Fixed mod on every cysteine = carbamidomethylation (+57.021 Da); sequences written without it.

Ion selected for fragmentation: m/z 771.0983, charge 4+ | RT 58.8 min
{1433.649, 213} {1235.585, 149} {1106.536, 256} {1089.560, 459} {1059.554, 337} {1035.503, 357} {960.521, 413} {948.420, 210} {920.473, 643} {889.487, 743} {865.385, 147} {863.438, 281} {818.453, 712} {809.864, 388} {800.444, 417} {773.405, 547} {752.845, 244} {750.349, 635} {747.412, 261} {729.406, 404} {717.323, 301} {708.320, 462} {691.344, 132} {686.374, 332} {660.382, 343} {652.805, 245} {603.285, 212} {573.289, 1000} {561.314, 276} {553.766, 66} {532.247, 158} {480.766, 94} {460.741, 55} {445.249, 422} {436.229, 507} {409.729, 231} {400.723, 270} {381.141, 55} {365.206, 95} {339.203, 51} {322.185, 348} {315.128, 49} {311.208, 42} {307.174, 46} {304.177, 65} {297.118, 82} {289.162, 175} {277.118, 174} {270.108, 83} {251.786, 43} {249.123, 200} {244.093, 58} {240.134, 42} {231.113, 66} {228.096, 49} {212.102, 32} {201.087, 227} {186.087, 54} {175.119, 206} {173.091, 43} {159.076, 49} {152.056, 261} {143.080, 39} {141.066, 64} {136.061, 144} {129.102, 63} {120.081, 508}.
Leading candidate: ALHPAAVSAAAEFENAES(+79.97)EADFSIHFNR
Match probability: 99%
PTMs: phosphorylation on S18; Calculated monoisotopic mass: 3080.3665 Da; Precursor error: -0.8 ppm; Cleavages seen: 18 of 27; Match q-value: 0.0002; Measured neutral mass: 3080.364 Da; Order taken from the database: A1-H3, P4-A6, F13-S18
Fragment assignments:
y1 175.119
y2 289.162
y3 436.229
y4 573.289
y5 686.374
y6 773.405
y7 920.473
y7²⁺ 460.741
y8 1035.503
y9 1106.536
y9²⁺ 553.766
y10 1235.585
b3 322.185
b6 561.314
b7 660.382
b8 747.412
b9 818.453
b9²⁺ 409.729
b10 889.487
b10²⁺ 445.249
b11 960.521
b11²⁺ 480.766
b12 1089.560
y11-H3PO4²⁺ 652.805
y12-H3PO4 1433.649
y12-H3PO4²⁺ 717.323
y13-H3PO4²⁺ 752.845
y14-H3PO4²⁺ 809.864
b3-H2O 304.177
b8-H2O 729.406
b8-H2O²⁺ 365.206
b9-H2O 800.444
b9-H2O²⁺ 400.723
internal SA-H2O 141.066
internal AA 143.080
internal SA 159.076
internal AE-CO 173.091
internal NA 186.087
internal AE 201.087
internal PAA 240.134
internal EN 244.093
internal EF-CO 249.123
internal EF 277.118
internal ENA-H2O 297.118
internal ENA 315.128
internal PAAV 339.203
imm F 120.081

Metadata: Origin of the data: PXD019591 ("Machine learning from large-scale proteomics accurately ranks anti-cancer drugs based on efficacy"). Organism: Homo sapiens. Proteomic and phosphoproteomic profiling of a panel of AML, esophageal and hepatocellular carcinoma cell lines, each grown in three independent cultures, to train a machine learning model that ranks anti-cancer drugs by efficacy. Runs are basal profiles without drug treatment. Experimental condition: material: cancer cell line. Protease for the digest: trypsin. The measurements were made on Q Exactive Plus.